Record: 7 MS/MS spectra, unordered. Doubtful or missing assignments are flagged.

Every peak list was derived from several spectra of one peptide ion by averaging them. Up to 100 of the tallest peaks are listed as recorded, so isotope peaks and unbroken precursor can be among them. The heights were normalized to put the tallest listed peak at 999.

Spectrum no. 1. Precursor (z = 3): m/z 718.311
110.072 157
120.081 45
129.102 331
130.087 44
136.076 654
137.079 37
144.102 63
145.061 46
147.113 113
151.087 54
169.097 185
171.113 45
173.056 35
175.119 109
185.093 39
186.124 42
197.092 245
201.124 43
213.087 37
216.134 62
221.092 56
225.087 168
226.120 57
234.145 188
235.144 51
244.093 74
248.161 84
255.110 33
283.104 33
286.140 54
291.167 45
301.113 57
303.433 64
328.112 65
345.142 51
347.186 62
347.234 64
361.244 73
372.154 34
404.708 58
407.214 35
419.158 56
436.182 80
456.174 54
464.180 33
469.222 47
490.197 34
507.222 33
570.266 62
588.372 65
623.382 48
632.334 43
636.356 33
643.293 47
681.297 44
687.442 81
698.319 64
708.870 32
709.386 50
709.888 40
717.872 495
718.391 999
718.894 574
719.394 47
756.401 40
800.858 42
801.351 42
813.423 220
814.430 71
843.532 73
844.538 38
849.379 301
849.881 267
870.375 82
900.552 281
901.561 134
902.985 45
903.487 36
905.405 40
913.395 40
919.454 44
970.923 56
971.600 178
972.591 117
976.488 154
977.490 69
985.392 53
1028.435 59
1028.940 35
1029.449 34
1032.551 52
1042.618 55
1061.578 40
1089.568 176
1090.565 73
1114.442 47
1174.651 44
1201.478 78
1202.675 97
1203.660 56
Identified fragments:
175.119: y1 +R
643.293: y11^2
800.858: y13^2 +WE
849.379: y14^2 +P
970.923: y16^2 +DQ
1028.435: y17^2 +D
213.087: b2 +PD
328.112: b3 +D
456.174: b4 +Q
185.093: a2
120.081: imm(F)
801.351: y13^2 iso1
849.881: y14^2 iso1
1028.940: y17^2 iso1
1029.449: y17^2 iso2
Assignment: PDDQPWEMGFAASREC(+57.02)TR
Confidence: probable
Elemental formula: C90H133N27O31S2 | Intensity explained: 12% | Backbone bonds with an ion: 7 of 17

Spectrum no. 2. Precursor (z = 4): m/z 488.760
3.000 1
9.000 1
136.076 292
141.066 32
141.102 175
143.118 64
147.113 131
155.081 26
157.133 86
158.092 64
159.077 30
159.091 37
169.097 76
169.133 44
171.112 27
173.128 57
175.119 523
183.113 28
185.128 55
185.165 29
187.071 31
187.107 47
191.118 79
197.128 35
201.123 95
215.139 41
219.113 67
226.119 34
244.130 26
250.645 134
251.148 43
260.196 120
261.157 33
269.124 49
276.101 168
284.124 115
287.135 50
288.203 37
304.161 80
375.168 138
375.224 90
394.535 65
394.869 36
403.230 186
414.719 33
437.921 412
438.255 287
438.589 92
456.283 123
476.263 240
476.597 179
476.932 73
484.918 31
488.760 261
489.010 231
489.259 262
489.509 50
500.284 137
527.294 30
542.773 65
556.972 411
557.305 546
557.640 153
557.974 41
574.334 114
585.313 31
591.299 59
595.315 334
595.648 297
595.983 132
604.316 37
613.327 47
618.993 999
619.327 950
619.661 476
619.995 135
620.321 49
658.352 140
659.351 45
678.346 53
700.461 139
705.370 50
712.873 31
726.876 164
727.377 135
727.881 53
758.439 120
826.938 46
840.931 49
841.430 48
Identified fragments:
175.119: y1 +R
304.161: y2 +E
403.230: y3 +V
500.284: y4 +P
250.645: y4^2
557.305: y5 +G
658.352: y6 +T
437.921: y11^3
476.263: y12^3 +D
556.972: y14^3 +LE
595.315: y15^3 +D
618.993: y16^3 +A
169.097: b2 +PA
284.124: b3 +D
591.299: b10^2
394.535: b10^3
726.876: b13^2 +ITG
484.918: b13^3
158.092: y1-NH3
287.135: y2-NH3
141.102: a2
488.760: prec^4
141.066: internal-TG-H2O
155.081: internal-GP
159.077: internal-TG
169.133: internal-PV-CO
187.071: internal-AD
197.128: internal-PV
215.139: internal-IT
251.148: y4^2 iso1
394.869: b10^3 iso1
438.255: y11^3 iso1
438.589: y11^3 iso2
476.597: y12^3 iso1
476.932: y12^3 iso2
489.010: prec^4 iso1
489.259: prec^4 iso2
489.509: prec^4 iso3
595.648: y15^3 iso1
595.983: y15^3 iso2
619.327: y16^3 iso1
619.661: y16^3 iso2
619.995: y16^3 iso3
659.351: y6 iso1
727.377: b13^2 iso1
727.881: b13^2 iso2
Assignment: PADLEDRRVEITGPVER
Confidence: confident
Elemental formula: C82H138N26O29 | Intensity explained: 75% | Backbone bonds with an ion: 12 of 16 | Protein's organism: Escherichia coli

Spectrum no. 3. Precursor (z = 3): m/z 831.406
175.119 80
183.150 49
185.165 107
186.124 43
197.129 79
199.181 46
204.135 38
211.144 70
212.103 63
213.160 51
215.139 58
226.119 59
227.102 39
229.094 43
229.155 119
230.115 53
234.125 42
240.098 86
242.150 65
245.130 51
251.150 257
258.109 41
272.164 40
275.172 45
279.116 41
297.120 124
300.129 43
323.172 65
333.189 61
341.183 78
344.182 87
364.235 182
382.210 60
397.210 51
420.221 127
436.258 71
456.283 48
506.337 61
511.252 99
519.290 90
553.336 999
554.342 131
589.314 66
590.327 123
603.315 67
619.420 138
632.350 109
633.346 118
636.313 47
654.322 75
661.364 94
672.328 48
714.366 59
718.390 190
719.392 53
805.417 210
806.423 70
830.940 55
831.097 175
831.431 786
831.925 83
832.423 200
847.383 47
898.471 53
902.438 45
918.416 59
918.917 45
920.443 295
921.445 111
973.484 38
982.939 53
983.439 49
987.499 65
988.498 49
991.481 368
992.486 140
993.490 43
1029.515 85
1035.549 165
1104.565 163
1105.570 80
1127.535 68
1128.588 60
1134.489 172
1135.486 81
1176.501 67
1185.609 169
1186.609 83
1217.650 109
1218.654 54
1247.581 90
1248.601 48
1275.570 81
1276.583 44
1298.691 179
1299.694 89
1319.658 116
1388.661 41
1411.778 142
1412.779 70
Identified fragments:
175.119: y1 +R
333.189: y3 +GT
420.221: y4 +S
519.290: y5 +V
590.327: y6 +A
661.364: y7 +A
718.390: y8 +G
805.417: y9 +S
920.443: y10 +D
991.481: y11 +A
1104.565: y12 +L
1217.650: y13 +L
229.094: b3 +NGG
300.129: b4 +A
672.328: b8
1176.501: b14
1275.570: b15 +V
1388.661: b16 +L
902.438: y10-H2O
654.322: b8-H2O
1247.581: a15
242.150: internal-AAV
719.392: y8 iso1
806.423: y9 iso1
921.445: y10 iso1
992.486: y11 iso1
993.490: y11 iso2
1105.570: y12 iso1
1218.654: y13 iso1
1248.601: a15 iso1
1276.583: b15 iso1
Assignment: NGGAATTVSMGN(+0.98)GGVLLADSGAAVSGTR
Confidence: confident
Elemental formula: C100H170N32O40S | Intensity explained: 30% | Backbone bonds with an ion: 16 of 27

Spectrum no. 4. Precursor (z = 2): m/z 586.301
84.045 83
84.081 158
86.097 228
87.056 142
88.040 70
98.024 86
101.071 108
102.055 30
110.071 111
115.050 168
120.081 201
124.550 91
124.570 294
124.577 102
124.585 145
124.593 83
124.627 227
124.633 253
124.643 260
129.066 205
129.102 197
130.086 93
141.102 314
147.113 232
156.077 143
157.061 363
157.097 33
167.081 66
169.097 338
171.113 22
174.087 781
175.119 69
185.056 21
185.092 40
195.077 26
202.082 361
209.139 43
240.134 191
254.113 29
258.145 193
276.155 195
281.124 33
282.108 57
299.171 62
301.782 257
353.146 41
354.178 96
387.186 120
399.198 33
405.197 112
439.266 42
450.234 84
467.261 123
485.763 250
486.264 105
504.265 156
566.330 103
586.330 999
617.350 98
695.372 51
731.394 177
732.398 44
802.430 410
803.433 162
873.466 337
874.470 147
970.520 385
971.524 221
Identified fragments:
147.113: y1 +K
276.155: y2 +E
405.197: y3 +E
504.265: y4 +V
617.350: y5 +L
731.394: y6 +N
802.430: y7 +A
873.466: y8 +A
970.520: y9 +P
485.763: y9^2
202.082: b2 +NS
129.102: y1-H2O
130.086: y1-NH3
258.145: y2-H2O
387.186: y3-H2O
185.056: b2-NH3
281.124: b3-H2O
282.108: b3-NH3
353.146: b4-NH3
87.056: a1
174.087: a2
141.102: internal-PA-CO
157.097: internal-SP-CO
167.081: internal-SP-H2O
169.097: internal-PA
185.092: internal-SP
240.134: internal-PAA
299.171: internal-ANL
354.178: internal-PAAN
467.261: internal-PAANL
566.330: internal-PAANLV
84.045: imm(E-H2O)
84.081: imm(K-NH3)
86.097: imm(L/I)
102.055: imm(E)
486.264: y9^2 iso1
732.398: y6 iso1
803.433: y7 iso1
874.470: y8 iso1
971.524: y9 iso1
Assignment: NSPAANLVEEK
Confidence: confident
Elemental formula: C49H82N14O19 | Intensity explained: 60% | Backbone bonds with an ion: 9 of 10 | Protein's organism: Escherichia coli

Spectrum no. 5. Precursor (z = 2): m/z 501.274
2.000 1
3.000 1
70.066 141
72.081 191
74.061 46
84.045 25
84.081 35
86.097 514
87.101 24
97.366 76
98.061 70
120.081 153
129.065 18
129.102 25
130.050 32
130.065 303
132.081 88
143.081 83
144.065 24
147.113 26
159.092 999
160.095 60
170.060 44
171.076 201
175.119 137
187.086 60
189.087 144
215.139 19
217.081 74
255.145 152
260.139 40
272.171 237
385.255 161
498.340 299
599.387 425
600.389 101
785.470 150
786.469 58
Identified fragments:
175.119: y1 +R
272.171: y2 +P
385.255: y3 +L
498.340: y4 +L
599.387: y5 +T
785.470: y6 +W
217.081: b2 +N(+0.98)T
255.145: y2-NH3
189.087: a2
215.139: internal-TL
70.066: imm(P)
74.061: imm(T)
86.097: imm(L/I)
159.092: imm(W)
87.101: imm(L/I) iso1
160.095: imm(W) iso1
600.389: y5 iso1
786.469: y6 iso1
Assignment: N(+0.98)TWTLLPR
Confidence: confident
Elemental formula: C46H72N12O13 | Intensity explained: 71% | Backbone bonds with an ion: 6 of 7 | Protein's organism: Escherichia coli

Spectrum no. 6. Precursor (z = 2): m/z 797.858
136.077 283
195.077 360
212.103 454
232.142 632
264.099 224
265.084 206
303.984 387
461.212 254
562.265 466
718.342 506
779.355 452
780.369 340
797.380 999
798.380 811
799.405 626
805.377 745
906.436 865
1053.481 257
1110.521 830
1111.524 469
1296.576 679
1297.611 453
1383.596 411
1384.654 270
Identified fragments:
232.142: y2 +GR
461.212: y4 +NN(+0.98)
562.265: y5 +T
718.342: y7 +GV
805.377: y8 +S
906.436: y9 +T
1053.481: y10 +F
1110.521: y11 +G
1296.576: y13 +GE
1383.596: y14 +S
212.103: b2 +NP
195.077: b2-NH3
1111.524: y11 iso1
Assignment: NPSGEGFTSGVTNN(+0.98)GR
Confidence: confident
Elemental formula: C64H99N21O27 | Intensity explained: 58% | Backbone bonds with an ion: 10 of 15 | Protein's organism: Escherichia coli

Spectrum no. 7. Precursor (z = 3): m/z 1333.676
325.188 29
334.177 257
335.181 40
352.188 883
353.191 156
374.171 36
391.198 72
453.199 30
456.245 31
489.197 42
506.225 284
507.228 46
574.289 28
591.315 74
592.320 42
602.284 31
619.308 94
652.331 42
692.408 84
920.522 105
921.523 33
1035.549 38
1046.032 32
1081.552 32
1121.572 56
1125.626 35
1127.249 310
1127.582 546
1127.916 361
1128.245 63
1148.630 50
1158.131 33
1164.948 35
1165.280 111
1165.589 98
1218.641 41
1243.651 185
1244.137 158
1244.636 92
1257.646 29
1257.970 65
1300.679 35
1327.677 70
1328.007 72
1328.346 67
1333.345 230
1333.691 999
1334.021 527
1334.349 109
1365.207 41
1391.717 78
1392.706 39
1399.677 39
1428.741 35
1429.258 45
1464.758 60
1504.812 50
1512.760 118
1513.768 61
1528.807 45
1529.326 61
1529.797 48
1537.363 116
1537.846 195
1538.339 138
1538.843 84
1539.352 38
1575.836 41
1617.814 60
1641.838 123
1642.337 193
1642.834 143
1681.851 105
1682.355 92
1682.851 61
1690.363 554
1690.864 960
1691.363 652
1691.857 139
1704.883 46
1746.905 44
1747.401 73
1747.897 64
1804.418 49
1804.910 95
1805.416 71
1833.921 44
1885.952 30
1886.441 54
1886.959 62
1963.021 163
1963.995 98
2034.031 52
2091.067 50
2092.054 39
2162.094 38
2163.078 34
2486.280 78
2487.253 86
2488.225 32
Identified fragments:
692.408: y5
920.522: y7 +LD
1035.549: y8 +D
1148.630: y9 +L
1391.717: y11 +NE
1504.812: y12 +L
1575.836: y13 +A
1704.883: y14 +E
1833.921: y15 +E
2034.031: y17 +SL
2091.067: y18 +G
1046.032: y18^2
2162.094: y19 +A
1081.552: y19^2
2487.253: y22 +PQ(+0.98)V
1244.137: y22^2
1300.679: y23^2 +I
1365.207: y24^2 +E
1464.758: y26^2 +AK
1257.970: y33^3
391.198: b3 +NLY
506.225: b4 +D
619.308: b5 +L
1399.677: b12
1512.760: b13 +I
1681.851: y30-H2O^2
374.171: b3-NH3
489.197: b4-NH3
602.284: b5-NH3
591.315: a5
1327.677: prec-H2O^3
1333.691: prec^3
453.199: internal-PPEE
652.331: internal-PPEEAK
507.228: b4 iso1
592.320: a5 iso1
921.523: y7 iso1
1244.636: y22^2 iso1
1328.007: prec-H2O^3 iso1
1328.346: prec-H2O^3 iso2
1334.021: prec^3 iso1
1334.349: prec^3 iso2
1392.706: y11 iso1
1513.768: b13 iso1
1682.355: y30-H2O^2 iso1
1682.851: y30-H2O^2 iso2
2092.054: y18 iso1
2163.078: y19 iso1
2488.225: y22 iso1
Assignment: NLYDLPPEEAKEIPQ(+0.98)VAGSLEEALNELDLDREFLK
Confidence: likely
Competing matches: N(+0.98)LYDLPPEEAKEIPQVAGSLEEALNELDLDREFLK (unlikely)
Positional isomers that this scan does not fully resolve.
Protein's organism: Escherichia coli

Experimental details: The sample comes from Escherichia coli. For these spectra the fragmentation method was HCD.